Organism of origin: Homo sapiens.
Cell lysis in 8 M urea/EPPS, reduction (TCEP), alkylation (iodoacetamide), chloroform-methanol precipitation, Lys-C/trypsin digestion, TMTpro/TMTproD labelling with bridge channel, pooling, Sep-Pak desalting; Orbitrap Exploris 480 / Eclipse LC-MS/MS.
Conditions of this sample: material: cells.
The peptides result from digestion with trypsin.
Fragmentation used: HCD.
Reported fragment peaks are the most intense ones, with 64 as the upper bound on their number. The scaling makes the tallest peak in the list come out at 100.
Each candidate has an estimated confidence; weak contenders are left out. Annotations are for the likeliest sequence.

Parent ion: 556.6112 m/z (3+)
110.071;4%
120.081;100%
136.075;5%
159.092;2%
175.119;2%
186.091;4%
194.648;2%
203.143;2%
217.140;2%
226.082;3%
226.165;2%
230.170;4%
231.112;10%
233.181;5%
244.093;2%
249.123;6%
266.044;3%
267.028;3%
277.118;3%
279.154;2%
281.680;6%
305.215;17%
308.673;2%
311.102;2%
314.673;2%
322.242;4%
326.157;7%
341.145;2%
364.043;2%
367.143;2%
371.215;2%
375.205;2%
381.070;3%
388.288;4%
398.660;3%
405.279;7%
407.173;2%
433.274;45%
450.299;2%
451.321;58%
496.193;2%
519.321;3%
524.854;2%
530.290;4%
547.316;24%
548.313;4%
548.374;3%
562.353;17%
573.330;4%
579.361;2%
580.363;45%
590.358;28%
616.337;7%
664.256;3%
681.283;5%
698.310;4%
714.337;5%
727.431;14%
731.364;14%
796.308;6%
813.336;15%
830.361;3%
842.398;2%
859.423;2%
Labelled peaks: 451.321 y1; 226.165 y1^2+; 580.363 y2; 727.431 y3; 433.274 b1; 547.316 b2; 698.310 b3; 813.336 b4; 562.353 y2-H2O; 281.680 y2-H2O^2+; 530.290 b2-NH3; 681.283 b3-NH3; 796.308 b4-NH3; 405.279 a1; 519.321 a2; 244.093 internal DQ; 249.123 internal FE-CO; 266.044 internal NC[Trioxidation]; 267.028 internal C[Trioxidation]D; 277.118 internal FE; 381.070 internal NC[Trioxidation]D; 120.081 immonium F; 305.215 cleaved tag
Shortlist:
1) [TMTpro]-QNC[Trioxidation]DQFEK[TMTpro] (90%)
Molecular formula: C57[13C]14H112N14[15N]4O25S; Theoretical neutral mass: 1666.8118 Da; Precursor mass error: -0.0 ppm; Protein match: Albumin (ALB, P02769); Protein positions: 413-420